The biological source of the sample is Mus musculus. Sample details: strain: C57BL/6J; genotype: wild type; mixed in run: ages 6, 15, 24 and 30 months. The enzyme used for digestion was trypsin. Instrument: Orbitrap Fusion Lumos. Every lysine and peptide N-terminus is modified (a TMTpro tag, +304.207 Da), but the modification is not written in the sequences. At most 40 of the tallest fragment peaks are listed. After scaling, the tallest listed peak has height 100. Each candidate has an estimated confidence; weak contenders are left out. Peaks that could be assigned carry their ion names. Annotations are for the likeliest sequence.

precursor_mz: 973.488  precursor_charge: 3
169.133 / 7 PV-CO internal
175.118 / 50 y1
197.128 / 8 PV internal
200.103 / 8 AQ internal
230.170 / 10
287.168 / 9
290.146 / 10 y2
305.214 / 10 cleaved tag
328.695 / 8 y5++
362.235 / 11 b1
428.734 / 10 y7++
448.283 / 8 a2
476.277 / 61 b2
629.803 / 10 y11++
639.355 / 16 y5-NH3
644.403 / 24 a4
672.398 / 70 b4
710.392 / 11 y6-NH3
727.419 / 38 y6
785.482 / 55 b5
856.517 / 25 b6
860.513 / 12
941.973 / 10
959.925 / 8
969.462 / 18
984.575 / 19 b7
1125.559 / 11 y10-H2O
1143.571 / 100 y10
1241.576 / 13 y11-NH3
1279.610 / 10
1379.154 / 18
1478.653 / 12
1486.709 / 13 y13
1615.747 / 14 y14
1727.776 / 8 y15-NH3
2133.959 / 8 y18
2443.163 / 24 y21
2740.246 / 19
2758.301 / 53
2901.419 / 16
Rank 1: GNPVIAQW[Trp->Kynurenin]EEVEDASEEAPLRDR
Posterior probability: 0.90
Elemental formula: C118[13C]7H197N33[15N]2O45
Calculated mass: 2917.4378 Da
Share of listed intensity explained: 77%
Protein's organism: Mus musculus